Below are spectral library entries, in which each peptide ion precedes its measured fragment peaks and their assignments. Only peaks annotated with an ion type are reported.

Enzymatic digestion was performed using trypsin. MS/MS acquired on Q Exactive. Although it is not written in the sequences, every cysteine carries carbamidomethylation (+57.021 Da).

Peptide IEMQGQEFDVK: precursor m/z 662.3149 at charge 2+
186.087	133	QG internal
215.139	766	a2
243.133	846	b2
246.181	401	y2
260.108	93	MQ internal
508.275	171	y4
637.313	164	y5
822.396	999	y7
933.435	244	y8-NH3
Assignment confidence: 99%

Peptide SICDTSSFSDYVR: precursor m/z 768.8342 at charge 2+
173.129	974	a2
175.119	383	y1
201.123	126	b2
276.064	233	CD internal
437.252	733	y3
639.307	262	y5
786.376	553	y6
873.406	999	y7
960.436	760	y8
1061.487	365	y9
1176.513	734	y10
Assignment confidence: 99%